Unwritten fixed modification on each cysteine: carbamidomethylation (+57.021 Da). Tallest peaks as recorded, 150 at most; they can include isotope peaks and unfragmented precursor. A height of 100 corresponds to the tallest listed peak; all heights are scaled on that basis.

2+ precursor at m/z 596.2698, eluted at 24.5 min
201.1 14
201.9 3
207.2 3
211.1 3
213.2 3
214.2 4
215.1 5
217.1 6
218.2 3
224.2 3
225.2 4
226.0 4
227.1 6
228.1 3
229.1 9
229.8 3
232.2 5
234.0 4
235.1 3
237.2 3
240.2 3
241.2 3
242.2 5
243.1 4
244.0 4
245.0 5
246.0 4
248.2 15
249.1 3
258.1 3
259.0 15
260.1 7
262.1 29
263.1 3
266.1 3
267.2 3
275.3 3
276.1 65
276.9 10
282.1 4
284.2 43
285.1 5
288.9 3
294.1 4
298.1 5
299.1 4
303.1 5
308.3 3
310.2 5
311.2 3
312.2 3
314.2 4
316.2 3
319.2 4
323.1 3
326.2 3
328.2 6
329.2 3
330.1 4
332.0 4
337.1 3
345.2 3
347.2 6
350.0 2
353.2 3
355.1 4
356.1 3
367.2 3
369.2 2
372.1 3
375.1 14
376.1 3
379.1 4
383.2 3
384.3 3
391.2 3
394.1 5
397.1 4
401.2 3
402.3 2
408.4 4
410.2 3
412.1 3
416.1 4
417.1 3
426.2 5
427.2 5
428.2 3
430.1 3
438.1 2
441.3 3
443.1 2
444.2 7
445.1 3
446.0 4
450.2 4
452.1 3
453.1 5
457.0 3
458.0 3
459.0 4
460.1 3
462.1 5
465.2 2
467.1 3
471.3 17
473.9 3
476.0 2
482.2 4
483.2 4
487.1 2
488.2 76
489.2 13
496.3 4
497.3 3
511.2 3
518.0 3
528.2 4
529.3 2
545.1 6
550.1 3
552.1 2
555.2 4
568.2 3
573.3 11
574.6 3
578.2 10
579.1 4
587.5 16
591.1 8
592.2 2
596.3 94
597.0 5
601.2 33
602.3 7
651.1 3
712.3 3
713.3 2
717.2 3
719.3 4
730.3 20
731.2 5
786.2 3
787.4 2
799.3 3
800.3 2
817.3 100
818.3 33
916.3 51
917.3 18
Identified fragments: 262.1: y2 +SR, 391.2: y3 +E, 488.2: y4 +P, 601.2: y5 +I, 730.3: y6 +E, 817.3: y7 +S, 916.3: y8 +V, 276.1: b2 +DC, 375.1: b3 +V, 462.1: b4 +S, 591.1: b5 +E, 712.3: y6-H2O, 573.3: b5-H2O, 587.5: prec-H2O++, 376.1: b3 isotope, 489.2: y4 isotope, 592.2: b5 isotope, 602.3: y5 isotope, 731.2: y6 isotope, 818.3: y7 isotope, 917.3: y8 isotope
Assignment: DCVSEIPESR, 99%
Error: +1.1 ppm
Intensity explained: 44%
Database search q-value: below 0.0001
Protein's organism: Bacillus subtilis
Stretches of unproven order: D1-C2, S9-R10

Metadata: Organism: Bacillus subtilis subsp. subtilis NCIB 3610 = ATCC 6051 = DSM 10. Conditions of this sample: strain: NCIB 3610; material: pellicle biofilm cells; time: 28 h. The digest was prepared with trypsin. Peptide fragmentation: HCD. Fragments were measured at unit resolution, so match them within 0.5 m/z.